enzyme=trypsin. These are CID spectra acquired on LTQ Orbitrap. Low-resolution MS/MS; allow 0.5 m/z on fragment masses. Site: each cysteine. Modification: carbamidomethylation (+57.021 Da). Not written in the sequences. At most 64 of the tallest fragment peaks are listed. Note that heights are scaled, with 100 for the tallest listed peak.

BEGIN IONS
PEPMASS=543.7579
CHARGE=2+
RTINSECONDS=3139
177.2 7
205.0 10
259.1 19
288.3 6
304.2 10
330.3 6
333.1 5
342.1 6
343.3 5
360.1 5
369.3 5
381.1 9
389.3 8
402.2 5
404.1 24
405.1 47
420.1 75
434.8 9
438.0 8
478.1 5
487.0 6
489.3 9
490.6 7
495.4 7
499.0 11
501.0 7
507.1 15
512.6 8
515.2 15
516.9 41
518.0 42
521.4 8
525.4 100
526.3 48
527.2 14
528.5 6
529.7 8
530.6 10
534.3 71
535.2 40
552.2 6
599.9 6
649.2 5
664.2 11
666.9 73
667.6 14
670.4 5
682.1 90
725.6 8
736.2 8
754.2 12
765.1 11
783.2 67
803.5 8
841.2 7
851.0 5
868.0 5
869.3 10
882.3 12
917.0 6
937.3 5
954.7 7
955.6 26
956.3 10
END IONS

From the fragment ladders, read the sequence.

Taking the precursor at m/z 543.7579 with its charge of 2+, we get a neutral mass of 1085.501 Da.

Beginning at water plus a proton (19.018), read the y ions from the C-terminus:
y(n) 333.1: +314.1 = maybe K/Q + W; order not shown
y(n) 420.1: +87.0 = S
y(n) 682.1: +262.0 = maybe D + F, or D + M(+15.99), or M + M, or V + Y; order not shown
y(n) 783.2: +101.1 = T
y(n) 882.3: +99.1 = V
From the last y ion up to MH+: 204.2 = maybe F + G, or G + M(+15.99); order not shown

b series, N-terminal end first, starting from the mass of a proton (1.007):
b2 205.0: +204.0 = maybe F + G, or G + M(+15.99); order not shown
b3 304.2: +99.2 = V
b4 405.1: +100.9 = T
b5 552.2: +147.1 = F
b7 754.2: +202.0 = maybe A + M, or D + S, or T + T; order not shown
b8 841.2: +87.0 = S
MH+ - H2O - last b ion: 227.3 = maybe A + R, or K/Q + V, or L/I + N; order not shown

The complement of y 420.1 lies 115.2 from b 552.2: D

Together the steps give [gap 204.0]VTFDSS[gap 227.3], with each open stretch written as its mass.

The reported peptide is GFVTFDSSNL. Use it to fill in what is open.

The gap of 204.0 is GF, calculated 204.090.
The gap of 227.3 is NL, calculated 227.127.
Peptide mass: 1085.503 Da (calculated).

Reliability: confident, 99%
Peak labels:
177.2: a2
205.0: b2
304.2: b3
333.1: y3
402.2: y4-H2O
405.1: b4
420.1: y4
552.2: b5
649.2: b6-H2O
664.2: y6-H2O
682.1: y6
736.2: b7-H2O
754.2: b7
783.2: y7
841.2: b8
882.3: y8
937.3: b9-H2O